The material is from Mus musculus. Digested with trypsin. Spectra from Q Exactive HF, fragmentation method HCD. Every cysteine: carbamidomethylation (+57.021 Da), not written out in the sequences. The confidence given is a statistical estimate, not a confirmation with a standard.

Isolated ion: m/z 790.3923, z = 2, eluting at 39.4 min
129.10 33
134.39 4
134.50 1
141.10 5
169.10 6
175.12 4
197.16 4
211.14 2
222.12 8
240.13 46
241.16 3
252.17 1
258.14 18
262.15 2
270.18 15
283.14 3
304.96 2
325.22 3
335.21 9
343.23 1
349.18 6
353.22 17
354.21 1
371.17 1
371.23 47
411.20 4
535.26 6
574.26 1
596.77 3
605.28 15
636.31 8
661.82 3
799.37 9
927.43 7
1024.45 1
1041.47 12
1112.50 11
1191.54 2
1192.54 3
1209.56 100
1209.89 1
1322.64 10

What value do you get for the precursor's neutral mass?
Multiplying (m/z − 1.00728) by 2 gives a neutral mass of 1578.770 Da.

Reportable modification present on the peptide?
No.

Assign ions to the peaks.
175.12 is y1, 262.15 is y2, 349.18 is y3, 535.26 is y4, 636.31 is y5, 799.37 is y6, 927.43 is y7, 1041.47 is y8, 1112.50 is y9, 1209.56 is y10, 605.28 is y10²⁺, 1322.64 is y11, 661.82 is y11²⁺, 258.14 is b2, 371.23 is b3, 1024.45 is y8-NH3, 1191.54 is y10-H2O, 1192.54 is y10-NH3, 596.77 is y10-NH3²⁺, 240.13 is b2-H2O, 353.22 is b3-H2O, 343.23 is a3, 141.10 is internal PA-CO, 169.10 is internal PA, 211.14 is internal LP, 283.14 is internal PAN, 411.20 is internal PANQ, 574.26 is internal PANQY

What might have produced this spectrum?
- EKLPANQYTWSSR - 99%

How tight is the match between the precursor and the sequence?
Expected m/z 790.3968; deviation -5.7 ppm.

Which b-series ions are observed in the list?
b2 and b3.

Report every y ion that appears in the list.
y1, y2, y3, y4, y5, y6, y7, y8, y9, y10 and y11.

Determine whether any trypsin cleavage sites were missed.
Cleavage did not occur after K2; the total is 1.